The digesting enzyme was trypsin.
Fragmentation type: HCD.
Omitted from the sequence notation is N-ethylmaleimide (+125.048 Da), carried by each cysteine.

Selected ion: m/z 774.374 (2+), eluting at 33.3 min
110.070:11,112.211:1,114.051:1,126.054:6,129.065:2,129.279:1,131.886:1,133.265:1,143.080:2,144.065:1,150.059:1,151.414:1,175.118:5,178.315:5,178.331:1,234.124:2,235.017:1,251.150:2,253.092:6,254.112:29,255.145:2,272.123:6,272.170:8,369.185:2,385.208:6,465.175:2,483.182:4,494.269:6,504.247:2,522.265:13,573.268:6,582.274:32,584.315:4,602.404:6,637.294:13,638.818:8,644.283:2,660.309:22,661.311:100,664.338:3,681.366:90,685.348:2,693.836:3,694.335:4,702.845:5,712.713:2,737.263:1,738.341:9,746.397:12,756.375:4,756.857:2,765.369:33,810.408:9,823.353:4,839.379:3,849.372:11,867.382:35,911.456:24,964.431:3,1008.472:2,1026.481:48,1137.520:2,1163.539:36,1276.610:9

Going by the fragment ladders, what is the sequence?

The precursor appears at m/z 774.374 with charge 2+; its neutral mass is 1546.733 Da.

y series | from C-terminus | start H2O + H+ (19.018):
y1 175.118: +156.100 = R
y2 272.170: +97.052 = P
y? 584.315: +312.145 = a gap of unknown composition
y? 681.366: +97.051 = P
y? 810.408: +129.042 = E
y? 911.456: +101.048 = T
y? 1026.481: +115.025 = D
y? 1163.539: +137.058 = H
From the last y ion up to MH+: 384.20 = a gap of unknown composition

The b series goes from the N-terminus, and its starting value is a proton (1.007):
b1 144.065: +143.058 = T with the terminal +42.01
b2 272.123: +128.058 = Q
b3 385.208: +113.085 = L/I
b4 522.265: +137.057 = H
b5 637.294: +115.029 = D
b6 738.341: +101.047 = T
b7 867.382: +129.041 = E
b8 964.431: +97.049 = P

The steps fix [Acetyl]-TQLHDTEP[312.145]PR, where a mass stands for residues that they leave open. Read L as L or I.

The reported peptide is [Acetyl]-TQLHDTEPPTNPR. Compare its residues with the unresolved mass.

The gap of 312.145 is PTN, calculated 312.143.
The whole peptide comes to 1546.738 Da, against 1546.733 measured.

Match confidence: 99%
Ion assignments: y(1) 175.118, y(2) 272.170, y(5) 584.315, y(6) 681.366, y(7) 810.408, y(8) 911.456, y(9) 1026.481, y(10) 1163.539, y(10)^2+ 582.274, y(11)^2+ 638.818, y(12)^2+ 702.845, b(1) 144.065, b(2) 272.123, b(3) 385.208, b(4) 522.265, b(5) 637.294, b(6) 738.341, b(7) 867.382, b(8) 964.431, y(2)-NH3 255.145, y(3)-NH3 369.185, y(6)-NH3 664.338, y(9)-H2O 1008.472, y(12)-H2O^2+ 693.836, y(12)-NH3^2+ 694.335, b(2)-H2O 254.112, b(7)-H2O 849.372, a(4) 494.269, p-H2O^2+ 765.369, int. LH 251.150, int. HD 253.092, int. HDTE 483.182, immonium H 110.070